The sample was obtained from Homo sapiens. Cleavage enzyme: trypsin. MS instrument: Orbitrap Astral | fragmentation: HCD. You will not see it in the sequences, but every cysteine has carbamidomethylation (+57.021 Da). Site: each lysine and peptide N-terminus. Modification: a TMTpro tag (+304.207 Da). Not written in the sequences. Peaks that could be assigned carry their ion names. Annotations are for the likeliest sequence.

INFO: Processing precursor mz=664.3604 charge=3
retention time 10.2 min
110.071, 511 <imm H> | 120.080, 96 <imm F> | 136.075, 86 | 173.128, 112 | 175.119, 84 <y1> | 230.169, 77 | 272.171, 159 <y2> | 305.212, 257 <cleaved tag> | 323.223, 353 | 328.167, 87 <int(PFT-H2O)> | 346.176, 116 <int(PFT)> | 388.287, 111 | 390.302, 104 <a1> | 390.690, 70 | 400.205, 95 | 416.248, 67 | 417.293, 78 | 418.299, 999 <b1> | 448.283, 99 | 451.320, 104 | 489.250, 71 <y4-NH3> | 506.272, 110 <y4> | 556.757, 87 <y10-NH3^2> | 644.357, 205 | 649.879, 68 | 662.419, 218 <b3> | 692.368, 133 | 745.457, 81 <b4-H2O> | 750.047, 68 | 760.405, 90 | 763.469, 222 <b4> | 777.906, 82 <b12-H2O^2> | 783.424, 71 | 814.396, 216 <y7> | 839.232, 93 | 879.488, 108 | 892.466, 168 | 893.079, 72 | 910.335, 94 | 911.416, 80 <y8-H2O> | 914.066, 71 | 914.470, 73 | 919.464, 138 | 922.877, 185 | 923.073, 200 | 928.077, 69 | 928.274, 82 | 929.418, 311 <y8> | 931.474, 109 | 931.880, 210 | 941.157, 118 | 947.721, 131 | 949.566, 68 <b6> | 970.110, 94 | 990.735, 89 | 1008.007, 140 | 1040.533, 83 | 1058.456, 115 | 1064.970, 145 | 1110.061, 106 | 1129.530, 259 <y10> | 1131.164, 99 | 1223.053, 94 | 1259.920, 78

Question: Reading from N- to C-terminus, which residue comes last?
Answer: It is arginine (R).

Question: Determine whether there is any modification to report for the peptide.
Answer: None.

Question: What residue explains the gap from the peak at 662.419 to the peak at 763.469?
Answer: The two peaks differ by 101.050; this matches threonine (T), residue mass 101.048.

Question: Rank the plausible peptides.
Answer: IPFTVSLDNGHSFPR (confident, 99%)

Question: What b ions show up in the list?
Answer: b1, b3, b4 and b6.

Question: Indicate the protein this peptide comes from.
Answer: Sushi domain-containing protein 2 (SUSD2, Q9UGT4), residues 126 to 140.